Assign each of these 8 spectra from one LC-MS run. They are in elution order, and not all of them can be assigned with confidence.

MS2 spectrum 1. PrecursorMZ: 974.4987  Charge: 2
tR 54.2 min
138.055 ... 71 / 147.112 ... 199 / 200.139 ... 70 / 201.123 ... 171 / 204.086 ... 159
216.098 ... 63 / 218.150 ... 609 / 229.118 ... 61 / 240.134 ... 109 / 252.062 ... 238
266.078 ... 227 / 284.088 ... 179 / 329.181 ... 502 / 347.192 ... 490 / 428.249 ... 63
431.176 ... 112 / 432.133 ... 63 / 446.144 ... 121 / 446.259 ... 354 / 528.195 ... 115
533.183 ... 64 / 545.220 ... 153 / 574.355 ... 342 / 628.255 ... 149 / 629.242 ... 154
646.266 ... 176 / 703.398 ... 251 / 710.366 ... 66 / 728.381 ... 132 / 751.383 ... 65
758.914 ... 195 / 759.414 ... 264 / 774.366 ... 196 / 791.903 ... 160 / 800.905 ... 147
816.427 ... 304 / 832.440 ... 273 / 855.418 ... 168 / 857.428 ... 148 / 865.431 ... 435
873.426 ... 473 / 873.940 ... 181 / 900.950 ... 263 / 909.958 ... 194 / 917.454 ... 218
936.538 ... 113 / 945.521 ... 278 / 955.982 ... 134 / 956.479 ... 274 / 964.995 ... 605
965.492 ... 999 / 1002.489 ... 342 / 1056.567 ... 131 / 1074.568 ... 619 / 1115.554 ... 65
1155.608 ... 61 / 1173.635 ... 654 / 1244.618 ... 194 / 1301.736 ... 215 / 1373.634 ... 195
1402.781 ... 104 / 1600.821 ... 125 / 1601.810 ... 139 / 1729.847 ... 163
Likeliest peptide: LSDDNTKVELEEKVEAK as its M+1 isotope
Confidence: 99%
Matched intensity: 84%; Bonds covered: 16 of 16; From protein: ADF-H domain-containing protein (NEMVEDRAFT_v1g236760, A7RYS8); Residues whose order the peaks leave open: none
Labelled peaks: 965.492 (precursor-NH3²⁺), 1173.635 (y_10), 1074.568 (y_9), 218.150 (y_2), 964.995 (precursor-H2O²⁺), 329.181 (y_3-H2O), 347.192 (y_3), 873.426 (b_8), 865.431 (b_15²⁺), 446.259 (y_4), 574.355 (y_5), 1002.489 (b_9), 816.427 (y_14²⁺), 945.521 (y_8), 832.440 (y_7), 759.414 (y_13²⁺ isotope), 900.950 (b_16²⁺), 703.398 (y_6), 917.454 (y_16²⁺), 1301.736 (y_11), 147.112 (y_1), 774.366 (b_7), 758.914 (y_13²⁺), 1373.634 (b_12), 1244.618 (b_11), 873.940 (y_15²⁺), 646.266 (b_6), 201.123 (b_2), 855.418 (b_8-H2O), 1729.847 (b_15), 791.903 (b_14-H2O²⁺), 629.242 (b_6-NH3), 545.220 (b_5), 628.255 (b_6-H2O), 800.905 (b_14²⁺), 1056.567 (y_9-H2O), 1600.821 (b_14), 528.195 (b_5-NH3), 431.176 (b_4), 1402.781 (y_12), 200.139 (y_2-H2O), 1115.554 (b_10), 751.383 (b_13²⁺), 428.249 (y_4-H2O), 432.133 (internal SDDN), 216.098 (internal NT), 229.118 (internal VE), 1155.608 (y_10-H2O)

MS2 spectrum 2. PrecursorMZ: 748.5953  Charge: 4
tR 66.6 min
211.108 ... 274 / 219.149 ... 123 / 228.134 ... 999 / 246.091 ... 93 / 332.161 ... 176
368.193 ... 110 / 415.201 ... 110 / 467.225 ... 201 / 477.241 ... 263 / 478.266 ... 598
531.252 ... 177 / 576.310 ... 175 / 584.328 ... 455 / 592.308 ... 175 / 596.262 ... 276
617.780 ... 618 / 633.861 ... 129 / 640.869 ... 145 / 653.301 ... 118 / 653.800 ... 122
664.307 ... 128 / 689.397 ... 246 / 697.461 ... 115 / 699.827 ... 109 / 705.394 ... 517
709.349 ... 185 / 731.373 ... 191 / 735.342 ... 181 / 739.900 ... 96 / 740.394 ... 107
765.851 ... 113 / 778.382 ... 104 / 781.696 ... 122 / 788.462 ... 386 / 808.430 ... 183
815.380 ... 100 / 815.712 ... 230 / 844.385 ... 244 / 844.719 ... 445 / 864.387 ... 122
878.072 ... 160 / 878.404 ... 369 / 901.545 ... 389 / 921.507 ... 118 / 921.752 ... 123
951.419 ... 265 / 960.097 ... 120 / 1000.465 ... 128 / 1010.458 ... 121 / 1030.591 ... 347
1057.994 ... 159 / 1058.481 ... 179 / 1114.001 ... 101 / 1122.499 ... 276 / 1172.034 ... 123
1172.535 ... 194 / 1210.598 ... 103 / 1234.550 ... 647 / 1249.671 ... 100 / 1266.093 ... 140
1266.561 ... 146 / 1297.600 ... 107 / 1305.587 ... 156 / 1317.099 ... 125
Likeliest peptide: LNMTSTVEDSNDKHLAPWSEAC[+57.0215]NKDK as its M+1 isotope
Confidence: 99%
Matched intensity: 48%; Bonds covered: 15 of 25; From protein: NAD-dependent epimerase/dehydratase domain-containing protein (NEMVEDRAFT_v1g182064, A7RUD0); Residues whose order the peaks leave open: L1-N2, S10-K13, H14-L15, P17-W18, C22-K26
Labelled peaks: 228.134 (b_2), 1234.550 (y_10), 617.780 (y_10²⁺), 844.719 (y_22³⁺ isotope), 878.404 (y_23³⁺ isotope), 1122.499 (y_19²⁺), 211.108 (b_2-NH3), 951.419 (y_8), 844.385 (y_22³⁺), 815.712 (y_21³⁺ isotope), 1172.535 (y_20²⁺ isotope), 735.342 (y_6), 878.072 (y_23³⁺), 1057.994 (y_18²⁺), 1305.587 (y_11), 1266.093 (y_22²⁺), 1000.465 (y_17²⁺), 664.307 (y_5), 921.752 (y_24³⁺), 1172.034 (y_20²⁺), 653.800 (y_11²⁺ isotope), 781.696 (y_20³⁺), 864.387 (y_7), 653.301 (y_11²⁺), 778.382 (y_13²⁺), 1114.001 (y_19-NH3²⁺), 815.380 (y_21³⁺)

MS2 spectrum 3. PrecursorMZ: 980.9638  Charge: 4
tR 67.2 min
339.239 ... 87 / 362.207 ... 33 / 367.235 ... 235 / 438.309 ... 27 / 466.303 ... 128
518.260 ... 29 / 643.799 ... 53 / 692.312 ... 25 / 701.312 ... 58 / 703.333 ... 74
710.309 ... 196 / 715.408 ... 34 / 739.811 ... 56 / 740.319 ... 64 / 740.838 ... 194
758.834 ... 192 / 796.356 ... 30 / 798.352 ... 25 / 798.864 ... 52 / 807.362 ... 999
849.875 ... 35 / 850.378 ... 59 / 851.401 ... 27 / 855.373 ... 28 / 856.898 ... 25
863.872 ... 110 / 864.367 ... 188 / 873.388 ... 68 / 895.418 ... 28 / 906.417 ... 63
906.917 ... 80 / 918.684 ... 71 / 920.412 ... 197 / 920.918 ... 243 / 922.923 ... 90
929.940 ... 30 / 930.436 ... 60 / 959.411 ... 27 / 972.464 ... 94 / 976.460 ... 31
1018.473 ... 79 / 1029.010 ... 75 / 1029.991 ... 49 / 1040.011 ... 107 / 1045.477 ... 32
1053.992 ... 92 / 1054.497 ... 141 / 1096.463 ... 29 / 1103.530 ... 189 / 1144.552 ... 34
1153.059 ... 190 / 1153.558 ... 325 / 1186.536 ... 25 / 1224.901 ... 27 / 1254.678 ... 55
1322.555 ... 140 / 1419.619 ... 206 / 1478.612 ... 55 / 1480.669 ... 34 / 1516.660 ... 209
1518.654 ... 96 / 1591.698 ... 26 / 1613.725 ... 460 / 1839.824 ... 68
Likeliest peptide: TFLGSNSDYC[+57.0215]VHHAHIPVAVVPPPPEHEESQSHKD as its M+3 isotope
Confidence: 90%
Matched intensity: 76%; Bonds covered: 14 of 34; From protein: UspA domain-containing protein (NEMVEDRAFT_v1g244537, A7SDN9); Residues whose order the peaks leave open: T1-L3, G4-H13, A14-H15, P17-V18, P25-E26, S30-D35
Labelled peaks: 807.362 (y_14²⁺), 1613.725 (y_14), 1153.558 (b_21²⁺ isotope), 920.918 (b_16²⁺ isotope), 367.235 (internal PVAV), 1516.660 (y_13), 1419.619 (y_12), 920.412 (b_16²⁺), 710.309 (y_12²⁺), 758.834 (y_13²⁺), 1153.059 (b_21²⁺), 1103.530 (b_20²⁺), 864.367 (b_15²⁺ isotope), 1054.497 (b_19²⁺ isotope), 1322.555 (y_11), 466.303 (internal PVAVV), 863.872 (b_15²⁺), 1040.011 (y_19²⁺), 1518.654 (b_13), 1053.992 (b_19²⁺), 906.917 (y_16²⁺ isotope), 1018.473 (b_18²⁺), 1839.824 (b_16), 906.417 (y_16²⁺), 701.312 (y_6), 1144.552 (b_21-NH3²⁺), 362.207 (b_3), 1045.477 (b_19-NH3²⁺), 518.260 (internal PPPPE), 1096.463 (y_9), 959.411 (y_8), 798.352 (y_14-H2O²⁺), 856.898 (y_15²⁺)

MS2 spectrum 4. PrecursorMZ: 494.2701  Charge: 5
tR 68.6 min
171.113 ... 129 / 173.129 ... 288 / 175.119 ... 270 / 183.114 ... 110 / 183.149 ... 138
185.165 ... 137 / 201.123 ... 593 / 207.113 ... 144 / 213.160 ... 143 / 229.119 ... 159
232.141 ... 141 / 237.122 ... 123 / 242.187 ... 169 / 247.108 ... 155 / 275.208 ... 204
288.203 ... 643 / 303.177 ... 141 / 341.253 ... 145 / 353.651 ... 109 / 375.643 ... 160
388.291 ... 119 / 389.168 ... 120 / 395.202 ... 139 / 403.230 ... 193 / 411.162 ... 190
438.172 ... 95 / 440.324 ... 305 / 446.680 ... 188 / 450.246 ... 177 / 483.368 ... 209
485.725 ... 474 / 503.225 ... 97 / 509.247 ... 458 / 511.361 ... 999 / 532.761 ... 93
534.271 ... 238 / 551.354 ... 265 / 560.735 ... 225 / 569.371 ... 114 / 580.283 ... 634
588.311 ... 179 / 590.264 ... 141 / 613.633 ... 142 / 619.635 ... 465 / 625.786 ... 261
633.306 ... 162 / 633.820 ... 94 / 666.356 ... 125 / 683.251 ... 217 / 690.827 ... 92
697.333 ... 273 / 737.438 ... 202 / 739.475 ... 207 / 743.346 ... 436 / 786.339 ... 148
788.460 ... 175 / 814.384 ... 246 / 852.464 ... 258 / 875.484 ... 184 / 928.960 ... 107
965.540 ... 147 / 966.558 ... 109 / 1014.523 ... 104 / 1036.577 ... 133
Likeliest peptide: KVLVAVDGSEHSHAALDWYLKK as its M+1 isotope
Confidence: 99%
Matched intensity: 28%; Bonds covered: 12 of 21; From protein: UspA domain-containing protein (NEMVEDRAFT_v1g242155, A7S1B4); Residues whose order the peaks leave open: K1-L3, D7-H11, S12-A14
Labelled peaks: 511.361 (b_5), 619.635 (y_16³⁺), 440.324 (b_4), 551.354 (y_4), 852.464 (y_6), 483.368 (a_5), 275.208 (y_2), 737.438 (y_5), 411.162 (internal GSEH), 965.540 (y_7), 341.253 (b_3), 1036.577 (y_8), 666.356 (y_11²⁺), 388.291 (y_3), 928.960 (y_16²⁺)

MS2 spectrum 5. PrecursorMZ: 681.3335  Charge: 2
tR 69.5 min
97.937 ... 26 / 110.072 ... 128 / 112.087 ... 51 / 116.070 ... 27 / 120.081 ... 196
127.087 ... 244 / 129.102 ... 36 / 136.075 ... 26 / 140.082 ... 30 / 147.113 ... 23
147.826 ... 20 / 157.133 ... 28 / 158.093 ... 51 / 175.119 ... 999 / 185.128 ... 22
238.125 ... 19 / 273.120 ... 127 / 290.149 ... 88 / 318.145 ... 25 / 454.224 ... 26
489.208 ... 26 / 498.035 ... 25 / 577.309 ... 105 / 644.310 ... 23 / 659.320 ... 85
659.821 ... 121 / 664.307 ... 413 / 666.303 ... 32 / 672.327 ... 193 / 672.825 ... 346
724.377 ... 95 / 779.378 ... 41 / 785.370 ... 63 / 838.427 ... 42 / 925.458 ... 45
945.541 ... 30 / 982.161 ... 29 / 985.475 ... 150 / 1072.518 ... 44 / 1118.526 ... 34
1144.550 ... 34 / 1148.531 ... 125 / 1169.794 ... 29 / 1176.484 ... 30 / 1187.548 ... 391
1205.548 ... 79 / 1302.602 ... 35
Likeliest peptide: [+57.0215]-RYTVFNSFDR
Confidence: 45%
Labelled peaks: 175.119 (y_1), 1187.548 (b_9), 672.825 (precursor-NH3²⁺), 120.081 (immonium F), 672.327 (precursor-H2O²⁺), 985.475 (y_8), 273.120 (y_2-NH3), 1148.531 (y_9), 577.309 (b_4), 724.377 (b_5), 290.149 (y_2), 785.370 (y_6), 112.087 (immonium R-NH3), 158.093 (y_1-NH3), 925.458 (b_7), 1072.518 (b_8), 838.427 (b_6), 454.224 (b_7-H2O²⁺), 136.075 (immonium Y)

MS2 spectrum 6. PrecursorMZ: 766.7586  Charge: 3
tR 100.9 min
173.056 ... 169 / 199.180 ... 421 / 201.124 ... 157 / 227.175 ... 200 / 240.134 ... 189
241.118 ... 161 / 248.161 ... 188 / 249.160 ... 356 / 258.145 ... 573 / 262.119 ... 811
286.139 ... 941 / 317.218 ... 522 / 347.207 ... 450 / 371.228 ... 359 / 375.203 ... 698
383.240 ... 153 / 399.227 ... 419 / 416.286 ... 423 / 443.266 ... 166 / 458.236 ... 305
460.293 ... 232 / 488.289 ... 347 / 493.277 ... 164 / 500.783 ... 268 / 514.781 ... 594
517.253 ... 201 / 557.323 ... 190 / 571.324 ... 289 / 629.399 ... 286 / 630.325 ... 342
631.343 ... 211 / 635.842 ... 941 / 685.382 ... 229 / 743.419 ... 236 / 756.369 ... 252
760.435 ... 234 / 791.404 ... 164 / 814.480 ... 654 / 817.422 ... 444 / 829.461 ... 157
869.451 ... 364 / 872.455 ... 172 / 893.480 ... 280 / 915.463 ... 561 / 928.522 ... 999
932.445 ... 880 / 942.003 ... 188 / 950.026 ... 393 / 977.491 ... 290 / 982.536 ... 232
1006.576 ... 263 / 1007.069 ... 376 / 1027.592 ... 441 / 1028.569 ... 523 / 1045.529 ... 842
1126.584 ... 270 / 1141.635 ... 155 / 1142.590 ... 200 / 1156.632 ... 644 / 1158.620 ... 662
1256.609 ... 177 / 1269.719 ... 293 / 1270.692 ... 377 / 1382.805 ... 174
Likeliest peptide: N[+0.9840]GLLIEHHLIEVNGQNVVGLK as its M+1 isotope
Confidence: 90%
Matched intensity: 56%; Bonds covered: 14 of 20; From protein: PDZ domain-containing protein (NEMVEDRAFT_v1g101975, A7S2D9); Residues whose order the peaks leave open: N1-G2, E6-H7, G14-Q15, N16-V17, G19-K21
Labelled peaks: 928.522 (y_9), 635.842 (b_11²⁺), 286.139 (b_3), 814.480 (y_8), 1156.632 (y_11), 514.781 (b_9²⁺), 258.145 (a_3), 915.463 (b_8), 1028.569 (b_9), 317.218 (y_3), 1027.592 (y_10), 416.286 (y_4), 199.180 (internal LL-CO), 399.227 (b_4), 950.026 (y_17²⁺), 1270.692 (b_11), 1007.069 (y_18²⁺ isotope), 371.228 (a_4), 458.236 (b_8²⁺), 1269.719 (y_12), 571.324 (b_10²⁺), 629.399 (y_6), 893.480 (y_16²⁺), 1006.576 (y_18²⁺), 760.435 (y_14²⁺), 685.382 (b_12²⁺), 517.253 (internal IEHH), 227.175 (internal LL), 1382.805 (y_13), 173.056 (b_2), 493.277 (internal LIEH), 1141.635 (b_10)

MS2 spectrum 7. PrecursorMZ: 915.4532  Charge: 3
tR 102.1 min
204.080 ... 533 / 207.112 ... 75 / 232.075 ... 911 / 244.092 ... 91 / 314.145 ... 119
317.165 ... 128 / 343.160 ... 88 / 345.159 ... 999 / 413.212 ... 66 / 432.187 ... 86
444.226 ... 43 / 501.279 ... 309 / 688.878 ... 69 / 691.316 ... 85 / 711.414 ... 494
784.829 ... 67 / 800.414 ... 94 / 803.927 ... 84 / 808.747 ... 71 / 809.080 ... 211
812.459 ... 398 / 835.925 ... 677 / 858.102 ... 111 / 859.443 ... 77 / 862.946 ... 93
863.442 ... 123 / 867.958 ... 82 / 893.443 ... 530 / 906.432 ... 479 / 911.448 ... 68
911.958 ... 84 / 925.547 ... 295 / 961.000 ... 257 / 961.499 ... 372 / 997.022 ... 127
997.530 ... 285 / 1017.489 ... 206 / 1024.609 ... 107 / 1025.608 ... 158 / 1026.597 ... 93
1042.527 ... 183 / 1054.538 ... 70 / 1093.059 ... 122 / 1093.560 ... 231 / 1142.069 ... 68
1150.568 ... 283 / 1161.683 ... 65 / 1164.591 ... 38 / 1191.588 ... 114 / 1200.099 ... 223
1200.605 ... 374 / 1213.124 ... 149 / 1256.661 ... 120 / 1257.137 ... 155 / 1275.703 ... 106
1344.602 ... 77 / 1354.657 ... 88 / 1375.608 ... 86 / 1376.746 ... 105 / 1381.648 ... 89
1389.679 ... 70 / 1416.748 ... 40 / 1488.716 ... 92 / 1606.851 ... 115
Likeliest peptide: C[+57.0215]AIVDTYWQTETGGHVITPLPGATR as its M+1 isotope
Confidence: 99%
Matched intensity: 59%; Bonds covered: 16 of 24; From protein: acetate--CoA ligase (NEMVEDRAFT_v1g184779, A7S2B4); Residues whose order the peaks leave open: C1-A2, T10-E11, P19-L20, P21-R25
Labelled peaks: 345.159 (b_3), 232.075 (b_2), 204.080 (a_2), 711.414 (y_7), 812.459 (y_8), 1200.605 (y_22²⁺ isotope), 961.499 (y_18²⁺ isotope), 501.279 (y_5), 925.547 (y_9), 1150.568 (y_21²⁺), 961.000 (y_18²⁺), 1093.560 (y_20²⁺ isotope), 1200.099 (y_22²⁺), 1042.527 (y_19²⁺), 1025.608 (y_10 isotope), 317.165 (a_3), 1093.059 (y_20²⁺), 1606.851 (y_16), 1191.588 (y_22-NH3²⁺), 1024.609 (y_10), 1275.703 (y_13), 1376.746 (y_14), 803.927 (y_16²⁺), 867.958 (y_17²⁺), 859.443 (y_17-NH3²⁺), 688.878 (y_14²⁺), 1142.069 (y_21-NH3²⁺), 1161.683 (y_11), 444.226 (b_4)

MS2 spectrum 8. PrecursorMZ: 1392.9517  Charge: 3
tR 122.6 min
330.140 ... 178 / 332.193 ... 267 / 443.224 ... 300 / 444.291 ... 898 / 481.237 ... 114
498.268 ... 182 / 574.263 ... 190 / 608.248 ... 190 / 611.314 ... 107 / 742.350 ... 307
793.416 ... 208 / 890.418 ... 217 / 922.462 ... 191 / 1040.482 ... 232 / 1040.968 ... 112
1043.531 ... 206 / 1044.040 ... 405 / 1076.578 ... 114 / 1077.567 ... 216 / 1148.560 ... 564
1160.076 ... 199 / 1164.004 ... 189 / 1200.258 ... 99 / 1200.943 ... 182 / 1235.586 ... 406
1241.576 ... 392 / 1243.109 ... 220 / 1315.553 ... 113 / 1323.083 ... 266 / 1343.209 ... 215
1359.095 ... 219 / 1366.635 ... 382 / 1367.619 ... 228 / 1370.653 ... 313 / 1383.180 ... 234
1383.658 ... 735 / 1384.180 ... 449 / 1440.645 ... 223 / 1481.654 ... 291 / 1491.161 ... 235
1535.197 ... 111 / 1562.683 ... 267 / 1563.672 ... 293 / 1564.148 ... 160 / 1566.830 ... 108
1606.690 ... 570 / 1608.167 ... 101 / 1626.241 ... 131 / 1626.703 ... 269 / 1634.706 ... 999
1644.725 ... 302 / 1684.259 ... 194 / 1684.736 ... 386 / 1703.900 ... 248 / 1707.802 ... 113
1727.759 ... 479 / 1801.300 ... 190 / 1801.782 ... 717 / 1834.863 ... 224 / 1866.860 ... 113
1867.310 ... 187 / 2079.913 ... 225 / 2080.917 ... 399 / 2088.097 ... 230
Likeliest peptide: LSNQMFSVGSGSTYAYGVMDSGYKYDMSPEEAYDLGVR as its M+2 isotope
Confidence: 90%
Matched intensity: 43%; Bonds covered: 16 of 37; From protein: Proteasome subunit beta (NEMVEDRAFT_v1g173323, A7SQV3); Residues whose order the peaks leave open: L1-Q4, G9-A15, Y16-D20, S21-K24, A32-D34, L35-R38
Labelled peaks: 1634.706 (y_30²⁺), 444.291 (y_4), 1148.560 (y_10), 1727.759 (y_32²⁺), 1235.586 (y_11), 2080.917 (y_18 isotope), 1366.635 (y_12), 1644.725 (y_14), 443.224 (b_4), 1481.654 (y_13), 1626.703 (y_14-H2O), 1562.683 (b_29²⁺), 1323.083 (y_23²⁺), 1040.482 (y_18²⁺), 2079.913 (y_18), 890.418 (b_8-NH3), 793.416 (y_7), 1684.259 (y_31²⁺), 922.462 (y_8), 574.263 (b_5), 1801.300 (y_33²⁺), 330.140 (internal SNQ)

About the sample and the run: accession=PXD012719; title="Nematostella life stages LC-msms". The origin of the sample is Nematostella vectensis. The proteins had been digested by trypsin. Precursors were fragmented using HCD; instrument: Q Exactive.